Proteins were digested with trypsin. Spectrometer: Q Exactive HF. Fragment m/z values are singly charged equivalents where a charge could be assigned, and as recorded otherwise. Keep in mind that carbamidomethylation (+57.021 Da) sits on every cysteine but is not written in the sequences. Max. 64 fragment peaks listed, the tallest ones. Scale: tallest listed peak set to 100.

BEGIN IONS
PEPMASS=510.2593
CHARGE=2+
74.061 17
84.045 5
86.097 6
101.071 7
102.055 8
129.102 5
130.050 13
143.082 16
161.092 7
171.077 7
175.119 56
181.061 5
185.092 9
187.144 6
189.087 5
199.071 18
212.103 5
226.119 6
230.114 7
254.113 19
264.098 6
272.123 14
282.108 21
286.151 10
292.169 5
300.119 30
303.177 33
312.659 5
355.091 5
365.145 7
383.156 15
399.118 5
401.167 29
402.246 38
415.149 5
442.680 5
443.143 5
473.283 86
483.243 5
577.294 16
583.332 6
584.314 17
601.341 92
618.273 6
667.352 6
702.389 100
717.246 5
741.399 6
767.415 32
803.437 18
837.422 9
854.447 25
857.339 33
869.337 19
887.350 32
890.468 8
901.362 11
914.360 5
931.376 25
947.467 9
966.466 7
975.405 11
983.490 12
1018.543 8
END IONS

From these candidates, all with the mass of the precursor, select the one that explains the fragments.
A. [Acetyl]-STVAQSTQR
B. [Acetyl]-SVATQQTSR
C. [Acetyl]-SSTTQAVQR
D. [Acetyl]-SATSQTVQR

Chosen: C ([Acetyl]-SSTTQAVQR).

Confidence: high, 99%
Peak labels:
702.389: y6
601.341: y5
473.283: y4
175.119: y1
402.246: y3
303.177: y2
300.119: b3-H2O
401.167: b4-H2O
803.437: y7
199.071: b2-H2O
584.314: y5-NH3
74.061: immonium T
130.050: b1
286.151: y2-NH3
890.468: y8
102.055: a1
101.071: immonium Q
230.114: internal TQ
618.273: b6
189.087: a2
212.103: internal TQ-H2O
84.045: immonium Q-NH3